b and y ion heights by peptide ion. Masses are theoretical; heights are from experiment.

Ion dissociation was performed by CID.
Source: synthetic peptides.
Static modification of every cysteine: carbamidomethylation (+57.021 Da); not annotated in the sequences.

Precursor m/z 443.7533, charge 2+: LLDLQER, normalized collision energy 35
175.119 1 <y(1)>
227.175 36 <b(2)>
273.156 1 <y(4)^2>
304.162 6 <y(2)>
342.202 13 <b(3)>
387.211 12 <y(6)^2>
432.220 17 <y(3)>
455.286 1 <b(4)>
545.304 8 <y(4)>
583.345 3 <b(5)>
660.331 100 <y(5)>
712.388 2 <b(6)>
773.415 4 <y(6)>

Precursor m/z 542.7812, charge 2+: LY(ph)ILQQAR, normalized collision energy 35
175.119 10 <y(1)>
246.156 18 <y(2)>
251.640 2 <y(4)^2>
357.121 98 <b(2)>
364.724 2 <y(6)^2>
374.215 58 <y(3)>
470.205 65 <b(3)>
486.239 16 <y(7)^2>
502.273 98 <y(4)>
583.289 53 <b(4)>
615.357 59 <y(5)>
711.348 25 <b(5)>
728.441 100 <y(6)>
839.406 12 <b(6)>
910.443 14 <b(7)>
971.471 11 <y(7)>

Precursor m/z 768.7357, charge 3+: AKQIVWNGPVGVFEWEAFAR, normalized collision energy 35
232.634 1 <y(4)^2>
246.156 17 <y(2)>
270.679 4 <b(5)^2>
297.156 1 <y(5)^2>
328.198 2 <b(3)>
390.195 5 <y(6)^2>
393.224 62 <y(3)>
420.740 3 <b(7)^2>
441.282 6 <b(4)>
449.251 3 <b(8)^2>
454.717 9 <y(7)^2>
464.262 67 <y(4)>
497.777 12 <b(9)^2>
528.251 32 <y(8)^2>
540.350 7 <b(5)>
547.311 15 <b(10)^2>
575.822 20 <b(11)^2>
577.785 9 <y(9)^2>
593.304 61 <y(5)>
606.296 13 <y(10)^2>
625.356 70 <b(12)^2>
655.830 48 <y(11)^2>
698.890 29 <b(13)^2>
704.356 67 <y(12)^2>
726.430 20 <b(6)>
732.867 82 <y(13)^2>
779.383 100 <y(6)>
789.889 5 <y(14)^2>
840.473 81 <b(7)>
856.451 34 <b(15)^2>
882.928 7 <y(15)^2>
897.494 55 <b(8)>
908.426 83 <y(7)>
920.973 29 <b(16)^2>
932.462 17 <y(16)^2>
956.491 82 <b(17)^2>
989.005 11 <y(17)^2>
994.547 10 <b(9)>
1030.025 68 <b(18)^2>
1053.034 5 <y(18)^2>
1055.495 95 <y(8)>
1065.544 44 <b(19)^2>
1093.615 17 <b(10)>
1117.081 7 <y(19)^2>
1150.637 10 <b(11)>
1154.563 12 <y(9)>
1211.584 29 <y(10)>
1249.705 15 <b(12)>
1310.653 6 <y(11)>
1396.774 6 <b(13)>
1407.706 5 <y(12)>
1464.727 2 <y(13)>
1525.816 2 <b(14)>

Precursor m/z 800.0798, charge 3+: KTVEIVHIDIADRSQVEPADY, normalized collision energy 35
297.108 2 <y(2)>
465.198 19 <y(4)>
518.295 1 <b(9)^2>
574.837 1 <b(10)^2>
594.241 5 <y(5)>
610.356 1 <b(11)^2>
667.869 2 <b(12)^2>
693.309 1 <y(6)>
739.842 32 <y(13)^2>
745.920 4 <b(13)^2>
789.436 1 <b(14)^2>
853.465 6 <b(15)^2>
902.999 32 <b(16)^2>
967.521 100 <b(17)^2>
1051.566 11 <b(19)^2>
1109.079 12 <b(20)^2>
1135.569 5 <y(20)^2>